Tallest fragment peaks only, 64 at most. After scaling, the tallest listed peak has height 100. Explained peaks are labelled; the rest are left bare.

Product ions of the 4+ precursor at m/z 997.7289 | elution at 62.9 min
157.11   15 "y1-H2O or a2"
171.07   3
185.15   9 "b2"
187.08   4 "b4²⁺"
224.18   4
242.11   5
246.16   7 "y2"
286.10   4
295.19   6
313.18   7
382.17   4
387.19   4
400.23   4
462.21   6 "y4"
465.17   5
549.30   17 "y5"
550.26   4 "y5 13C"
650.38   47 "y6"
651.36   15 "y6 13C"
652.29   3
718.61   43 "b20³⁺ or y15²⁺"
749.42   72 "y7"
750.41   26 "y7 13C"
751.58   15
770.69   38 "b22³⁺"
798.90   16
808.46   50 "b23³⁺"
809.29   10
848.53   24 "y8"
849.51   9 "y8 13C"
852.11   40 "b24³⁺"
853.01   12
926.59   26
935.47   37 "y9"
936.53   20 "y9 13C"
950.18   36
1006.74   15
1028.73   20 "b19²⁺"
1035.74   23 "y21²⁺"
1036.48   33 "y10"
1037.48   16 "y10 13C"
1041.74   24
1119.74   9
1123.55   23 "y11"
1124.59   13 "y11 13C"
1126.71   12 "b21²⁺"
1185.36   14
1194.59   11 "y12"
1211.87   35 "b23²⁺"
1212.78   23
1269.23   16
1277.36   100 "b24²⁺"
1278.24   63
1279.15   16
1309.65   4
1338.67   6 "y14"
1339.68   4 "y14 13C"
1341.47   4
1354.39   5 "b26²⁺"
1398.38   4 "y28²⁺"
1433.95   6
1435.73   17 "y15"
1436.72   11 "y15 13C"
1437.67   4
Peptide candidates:
- ALMGSFDDKVEDHGVVMSHPVGIMPGSASTSVVTSSEAR 0.98
Mods: none; Molecular formula: C168H271N47O59S3; Cleavages seen: 21 of 38; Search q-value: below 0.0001; Protein match: Nuclear receptor corepressor 1 (Ncor1, Q60974); Protein's organism: Mus musculus; Measured neutral mass: 3986.886 Da; Residues whose order the peaks leave open: A1-L2, M3-G4, S5-E11, D12-S18, P20-V21, S36-E37, A38-R39

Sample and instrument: Sample: Mus musculus. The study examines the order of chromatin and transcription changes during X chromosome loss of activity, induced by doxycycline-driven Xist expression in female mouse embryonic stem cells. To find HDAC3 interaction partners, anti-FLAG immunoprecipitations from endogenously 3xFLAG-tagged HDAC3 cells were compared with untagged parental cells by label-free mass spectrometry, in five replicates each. Experimental condition: strain: TX1072 female embryonic stem cell line or derived clone; material: embryonic stem cell nuclear extract; extract: anti-FLAG immunoprecipitation, on-bead digest. Protease: trypsin. Instrument: Orbitrap Fusion, HCD. MS2 resolution: low (0.5 m/z tolerance).